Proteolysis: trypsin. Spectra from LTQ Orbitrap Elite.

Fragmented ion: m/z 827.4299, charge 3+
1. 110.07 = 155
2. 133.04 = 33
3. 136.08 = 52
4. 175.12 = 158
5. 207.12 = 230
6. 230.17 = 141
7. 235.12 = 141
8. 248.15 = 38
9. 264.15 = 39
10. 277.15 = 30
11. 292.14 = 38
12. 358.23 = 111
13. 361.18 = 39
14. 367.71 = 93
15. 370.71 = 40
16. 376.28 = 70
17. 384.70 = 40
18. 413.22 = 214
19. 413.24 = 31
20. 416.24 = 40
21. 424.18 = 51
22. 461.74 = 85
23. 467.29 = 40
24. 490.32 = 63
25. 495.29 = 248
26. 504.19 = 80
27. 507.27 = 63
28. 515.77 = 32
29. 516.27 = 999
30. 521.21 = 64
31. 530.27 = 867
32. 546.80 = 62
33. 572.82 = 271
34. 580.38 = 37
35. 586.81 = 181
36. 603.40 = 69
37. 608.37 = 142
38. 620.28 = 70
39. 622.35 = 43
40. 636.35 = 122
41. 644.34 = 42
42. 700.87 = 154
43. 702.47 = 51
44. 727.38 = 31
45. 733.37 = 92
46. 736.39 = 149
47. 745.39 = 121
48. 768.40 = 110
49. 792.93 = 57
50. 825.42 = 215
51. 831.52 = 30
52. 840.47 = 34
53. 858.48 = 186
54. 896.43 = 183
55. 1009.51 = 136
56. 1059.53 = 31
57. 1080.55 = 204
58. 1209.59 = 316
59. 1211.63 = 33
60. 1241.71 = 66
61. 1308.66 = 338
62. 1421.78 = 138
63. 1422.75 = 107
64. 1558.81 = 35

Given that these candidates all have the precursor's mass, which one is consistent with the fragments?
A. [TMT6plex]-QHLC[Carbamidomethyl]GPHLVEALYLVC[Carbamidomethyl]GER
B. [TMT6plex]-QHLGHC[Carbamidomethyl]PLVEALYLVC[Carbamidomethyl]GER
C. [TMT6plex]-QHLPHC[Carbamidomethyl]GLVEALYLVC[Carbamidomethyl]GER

A.

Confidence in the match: high, 99%
Fragment assignments: y1+ (175.12); y3+ (361.18); y4+ (521.21); y5+ (620.28); y6+ (733.37); y7+ (896.43); y8+ (1009.51); y9+ (1080.55); y10+ (1209.59); y11+ (1308.66); y13+ (1558.81); b1+ (358.23); b2+ (495.29); b2++ (248.15); b3+ (608.37); b4+ (768.40); b4++ (384.70); b5+ (825.42); b5++ (413.22); b6++ (461.74); b7+ (1059.53); b7++ (530.27); b8++ (586.81); b9++ (636.35); b10++ (700.87); b11++ (736.39); b12++ (792.93); y4-NH3+ (504.19); b11-H2O++ (727.38); a2+ (467.29); a3+ (580.38); internal PH-CO (207.12); internal PH (235.12); internal LY (277.15); internal GPH (292.14); internal LVEA (413.24); imm H (110.07); imm C(cam) (133.04); imm Y (136.08); tag ion (230.17)